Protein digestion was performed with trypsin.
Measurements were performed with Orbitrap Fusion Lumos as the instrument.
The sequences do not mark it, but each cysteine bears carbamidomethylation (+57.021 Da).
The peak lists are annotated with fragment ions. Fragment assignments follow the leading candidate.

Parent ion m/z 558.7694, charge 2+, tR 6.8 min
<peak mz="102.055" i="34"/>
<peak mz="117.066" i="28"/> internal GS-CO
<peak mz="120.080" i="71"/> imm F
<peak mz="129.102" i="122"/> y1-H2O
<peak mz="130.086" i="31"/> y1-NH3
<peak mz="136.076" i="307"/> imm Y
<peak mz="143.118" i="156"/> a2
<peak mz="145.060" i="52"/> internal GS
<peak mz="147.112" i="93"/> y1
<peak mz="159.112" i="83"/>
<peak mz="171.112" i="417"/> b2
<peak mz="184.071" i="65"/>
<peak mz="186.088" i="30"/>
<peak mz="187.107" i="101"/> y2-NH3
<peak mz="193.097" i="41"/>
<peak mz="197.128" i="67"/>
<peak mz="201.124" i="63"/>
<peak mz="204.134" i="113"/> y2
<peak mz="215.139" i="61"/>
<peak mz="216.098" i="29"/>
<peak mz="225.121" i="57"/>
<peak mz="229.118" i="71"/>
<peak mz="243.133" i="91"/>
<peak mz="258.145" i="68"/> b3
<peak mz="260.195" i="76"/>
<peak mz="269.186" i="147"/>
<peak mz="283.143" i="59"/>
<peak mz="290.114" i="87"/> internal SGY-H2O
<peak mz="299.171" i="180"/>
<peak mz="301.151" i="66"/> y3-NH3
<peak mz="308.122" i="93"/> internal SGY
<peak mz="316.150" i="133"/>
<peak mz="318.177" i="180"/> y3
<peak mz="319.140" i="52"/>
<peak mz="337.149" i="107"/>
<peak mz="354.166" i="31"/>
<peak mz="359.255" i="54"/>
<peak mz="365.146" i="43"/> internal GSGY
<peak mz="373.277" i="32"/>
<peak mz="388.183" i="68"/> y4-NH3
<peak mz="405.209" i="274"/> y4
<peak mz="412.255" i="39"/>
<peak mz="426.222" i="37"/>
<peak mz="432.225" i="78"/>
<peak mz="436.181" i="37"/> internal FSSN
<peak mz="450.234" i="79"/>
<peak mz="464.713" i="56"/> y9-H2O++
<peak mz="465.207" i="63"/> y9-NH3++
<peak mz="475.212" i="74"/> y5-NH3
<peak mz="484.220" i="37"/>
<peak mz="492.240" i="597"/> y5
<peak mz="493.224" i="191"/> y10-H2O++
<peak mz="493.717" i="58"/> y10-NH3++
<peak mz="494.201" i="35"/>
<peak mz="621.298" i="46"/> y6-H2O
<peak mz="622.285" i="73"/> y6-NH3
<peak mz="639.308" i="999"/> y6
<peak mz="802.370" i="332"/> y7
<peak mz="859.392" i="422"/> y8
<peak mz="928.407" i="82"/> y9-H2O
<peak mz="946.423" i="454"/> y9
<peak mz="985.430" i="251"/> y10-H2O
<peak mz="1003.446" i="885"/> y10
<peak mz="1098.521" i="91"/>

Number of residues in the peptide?
Residues: 11.

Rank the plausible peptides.
LGSGYFSSNGK
Confidence: 99%